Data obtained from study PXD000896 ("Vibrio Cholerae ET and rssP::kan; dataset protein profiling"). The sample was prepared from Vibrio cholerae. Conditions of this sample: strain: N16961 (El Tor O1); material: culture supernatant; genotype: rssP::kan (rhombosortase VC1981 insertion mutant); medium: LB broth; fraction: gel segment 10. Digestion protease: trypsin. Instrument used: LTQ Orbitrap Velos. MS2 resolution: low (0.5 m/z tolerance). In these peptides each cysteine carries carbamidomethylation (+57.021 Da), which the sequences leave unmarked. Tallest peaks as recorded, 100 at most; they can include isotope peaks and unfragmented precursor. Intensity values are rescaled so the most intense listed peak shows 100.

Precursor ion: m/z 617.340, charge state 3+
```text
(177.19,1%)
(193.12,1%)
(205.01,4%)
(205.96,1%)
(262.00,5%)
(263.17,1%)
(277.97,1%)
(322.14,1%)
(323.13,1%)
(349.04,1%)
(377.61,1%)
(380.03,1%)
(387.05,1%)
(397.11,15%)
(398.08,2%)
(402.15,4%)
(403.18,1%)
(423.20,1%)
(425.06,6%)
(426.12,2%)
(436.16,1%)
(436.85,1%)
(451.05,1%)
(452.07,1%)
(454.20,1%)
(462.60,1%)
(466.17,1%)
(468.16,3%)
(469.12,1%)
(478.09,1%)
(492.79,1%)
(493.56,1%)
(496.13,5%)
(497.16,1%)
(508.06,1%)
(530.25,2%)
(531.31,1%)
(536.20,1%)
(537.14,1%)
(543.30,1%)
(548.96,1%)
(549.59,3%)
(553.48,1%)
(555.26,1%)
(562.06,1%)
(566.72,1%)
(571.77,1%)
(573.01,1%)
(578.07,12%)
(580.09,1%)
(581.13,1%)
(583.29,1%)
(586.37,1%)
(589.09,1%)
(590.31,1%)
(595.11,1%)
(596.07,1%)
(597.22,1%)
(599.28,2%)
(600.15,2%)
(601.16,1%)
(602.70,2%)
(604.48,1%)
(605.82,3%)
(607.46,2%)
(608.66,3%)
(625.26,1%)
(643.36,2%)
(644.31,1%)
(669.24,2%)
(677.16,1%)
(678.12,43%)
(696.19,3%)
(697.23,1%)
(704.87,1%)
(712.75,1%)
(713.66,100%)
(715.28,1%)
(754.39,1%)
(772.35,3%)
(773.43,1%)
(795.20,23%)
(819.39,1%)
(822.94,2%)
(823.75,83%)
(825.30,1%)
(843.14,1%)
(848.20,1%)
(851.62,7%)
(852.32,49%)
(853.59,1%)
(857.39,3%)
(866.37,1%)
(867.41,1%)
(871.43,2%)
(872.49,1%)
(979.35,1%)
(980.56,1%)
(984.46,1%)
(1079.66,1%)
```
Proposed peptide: FGGYAEAGLLVEIKPSAK, high, 99%
Modifications: none | Elemental formula: C86H136N20O25 | Monoisotopic mass: 1848.9985 Da | Explained intensity: 83% | Cleavages seen: 9 of 17 | Measured neutral mass: 1848.998 Da
Annotated peaks: y4 (402.15) | y5 (530.25) | y7 (772.35) | y8 (871.43) | y11²⁺ (578.07) | y13²⁺ (678.12) | y14²⁺ (713.66) | y15²⁺ (795.20) | y16²⁺ (823.75) | b2 (205.01) | b3 (262.00) | b4 (425.06) | b5 (496.13) | b7 (696.19) | a4 (397.11) | a5 (468.16) | b17²⁺ or y17²⁺ (852.32) | y4 iso1 (403.18) | b4 iso1 (426.12) | b5 iso1 (497.16) | y5 iso1 (531.31) | b7 iso1 (697.23) | y7 iso1 (773.43) | y8 iso1 (872.49)